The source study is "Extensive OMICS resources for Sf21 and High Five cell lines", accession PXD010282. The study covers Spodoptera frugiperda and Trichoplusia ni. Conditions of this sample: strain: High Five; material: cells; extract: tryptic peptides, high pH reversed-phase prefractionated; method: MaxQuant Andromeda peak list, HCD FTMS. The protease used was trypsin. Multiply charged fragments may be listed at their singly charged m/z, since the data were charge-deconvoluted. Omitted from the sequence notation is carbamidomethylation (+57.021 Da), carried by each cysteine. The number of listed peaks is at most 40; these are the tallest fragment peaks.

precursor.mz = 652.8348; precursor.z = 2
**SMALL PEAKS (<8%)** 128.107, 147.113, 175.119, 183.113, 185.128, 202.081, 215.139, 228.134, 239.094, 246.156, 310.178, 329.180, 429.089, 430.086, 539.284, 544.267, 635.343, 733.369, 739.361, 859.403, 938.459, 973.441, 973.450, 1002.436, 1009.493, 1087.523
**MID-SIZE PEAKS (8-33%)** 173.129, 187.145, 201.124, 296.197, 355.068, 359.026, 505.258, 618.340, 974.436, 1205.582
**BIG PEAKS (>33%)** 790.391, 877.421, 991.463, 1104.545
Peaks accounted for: a2 = 173.129 | y1 = 175.119 | b2-18 = 183.113 | TI-28 internal = 187.145 | b2 = 201.124 | NS internal = 202.081 | TI internal = 215.139 | IN internal = 228.134 | y2 = 246.156 | b3-18 = 296.197 | TIN internal = 329.180 | y4 = 505.258 | y10-17^2+ = 544.267 | y5 = 618.340 | y6 = 733.369 | y7 = 790.391 | y8-18 = 859.403 | y8 = 877.421 | y9-18 = 973.450 | y9-17 = 974.436 | y9 = 991.463 | y10-17 = 1087.523 | y10 = 1104.545 | y11 = 1205.582
Assignment: VTINSGDICVAR, probability 99%
Elemental formula: C53H93N17O19S; Calculated mass: 1303.6554 Da; Bond coverage: 10 of 11; Taxon: Trichoplusia ni; Residues whose order the peaks leave open: C9-V10